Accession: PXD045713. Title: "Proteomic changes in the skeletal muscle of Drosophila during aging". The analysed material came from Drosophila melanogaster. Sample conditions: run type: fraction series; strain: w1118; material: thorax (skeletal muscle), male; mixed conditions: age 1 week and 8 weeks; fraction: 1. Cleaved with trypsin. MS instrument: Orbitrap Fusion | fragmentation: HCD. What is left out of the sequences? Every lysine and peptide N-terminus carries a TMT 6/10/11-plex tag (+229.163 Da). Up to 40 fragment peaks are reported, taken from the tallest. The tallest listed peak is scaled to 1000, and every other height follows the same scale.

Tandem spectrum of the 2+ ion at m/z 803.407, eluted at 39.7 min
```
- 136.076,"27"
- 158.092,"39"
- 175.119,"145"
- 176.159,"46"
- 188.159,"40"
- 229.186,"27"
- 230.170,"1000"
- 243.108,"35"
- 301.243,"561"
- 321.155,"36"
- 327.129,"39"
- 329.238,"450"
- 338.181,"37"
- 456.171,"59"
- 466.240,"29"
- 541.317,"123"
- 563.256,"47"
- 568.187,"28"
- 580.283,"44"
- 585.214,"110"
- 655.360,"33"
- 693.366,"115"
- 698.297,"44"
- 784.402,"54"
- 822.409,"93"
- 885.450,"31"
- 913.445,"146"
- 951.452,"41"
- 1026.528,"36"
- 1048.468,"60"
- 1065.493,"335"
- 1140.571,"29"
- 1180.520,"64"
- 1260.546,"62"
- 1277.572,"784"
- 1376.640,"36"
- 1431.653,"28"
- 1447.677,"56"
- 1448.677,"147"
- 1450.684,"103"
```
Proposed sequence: VPDNEEINQYR
Confidence: 0.99
Could also be: none found
Modified residues: only the fixed ones
Formula: C66[13C]4H109N18[15N]O24
Theoretical neutral mass: 1604.7997 Da
Matched intensity: 90%
Bonds covered: 10 of 10
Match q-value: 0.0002
From protein: Multiple C2 and transmembrane domain-containing protein (Mctp, A1ZBD6)
Taxon: Drosophila melanogaster
Precursor neutral mass: 1604.799 Da
Peak assignments:
m/z 175.119: y1
m/z 338.181: y2
m/z 466.240: y3
m/z 580.283: y4
m/z 693.366: y5
m/z 822.409: y6
m/z 951.452: y7
m/z 1065.493: y8
m/z 1180.520: y9
m/z 1277.572: y10
m/z 329.238: b1
m/z 541.317: b3
m/z 655.360: b4
m/z 784.402: b5
m/z 913.445: b6
m/z 1026.528: b7
m/z 1140.571: b8
m/z 158.092: y1-NH3
m/z 321.155: y2-NH3
m/z 563.256: y4-NH3
m/z 1048.468: y8-NH3
m/z 1260.546: y10-NH3
m/z 301.243: a1
m/z 885.450: a6
m/z 243.108: int NQ
m/z 327.129: int PDN
m/z 456.171: int PDNE
m/z 585.214: int PDNEE
m/z 698.297: int PDNEEI
m/z 136.076: Y immonium
m/z 230.170: tag ion